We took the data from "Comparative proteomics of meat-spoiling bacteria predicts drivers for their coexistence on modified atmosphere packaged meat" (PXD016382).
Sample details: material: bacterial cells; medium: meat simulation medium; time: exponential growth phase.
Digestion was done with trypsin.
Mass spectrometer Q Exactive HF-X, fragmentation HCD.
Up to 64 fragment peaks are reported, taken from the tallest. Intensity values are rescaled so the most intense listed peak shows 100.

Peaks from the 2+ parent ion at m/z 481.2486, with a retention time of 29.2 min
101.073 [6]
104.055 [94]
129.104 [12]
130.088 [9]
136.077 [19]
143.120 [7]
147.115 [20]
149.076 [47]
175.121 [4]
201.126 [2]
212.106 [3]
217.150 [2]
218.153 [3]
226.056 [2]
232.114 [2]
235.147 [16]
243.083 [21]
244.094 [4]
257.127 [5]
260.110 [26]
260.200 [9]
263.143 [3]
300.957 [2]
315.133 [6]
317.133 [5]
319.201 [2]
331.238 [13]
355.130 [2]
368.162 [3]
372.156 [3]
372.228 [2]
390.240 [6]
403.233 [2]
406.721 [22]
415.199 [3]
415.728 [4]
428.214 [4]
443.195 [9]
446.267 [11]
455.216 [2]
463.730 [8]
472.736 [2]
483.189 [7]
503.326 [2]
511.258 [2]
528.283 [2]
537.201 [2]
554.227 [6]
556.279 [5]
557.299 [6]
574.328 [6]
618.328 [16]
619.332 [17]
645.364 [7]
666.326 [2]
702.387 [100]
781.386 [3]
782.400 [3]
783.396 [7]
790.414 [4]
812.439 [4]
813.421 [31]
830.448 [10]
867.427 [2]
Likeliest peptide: MQGAQDALK, 0.99
Modified residues: none
Formula: C39H68N12O14S
Precursor error: +13.3 ppm
Matched intensity: 65%
Bonds covered: 8 of 8
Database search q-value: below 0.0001
Measured neutral mass: 960.483 Da
Peak assignments:
* 147.115 = y1
* 260.200 = y2
* 331.238 = y3
* 446.267 = y4
* 574.328 = y5
* 645.364 = y6
* 702.387 = y7
* 830.448 = y8
* 415.728 = y8++
* 260.110 = b2
* 317.133 = b3
* 129.104 = y1-H2O
* 130.088 = y1-NH3
* 557.299 = y5-NH3
* 812.439 = y8-H2O
* 813.421 = y8-NH3
* 406.721 = y8-H2O++
* 243.083 = b2-NH3
* 232.114 = a2
* 472.736 = p-NH3++
* 244.094 = internal QD
* 257.127 = internal QGA
* 315.133 = internal AQD
* 372.156 = internal GAQD
* 101.073 = Q immonium
* 104.055 = M immonium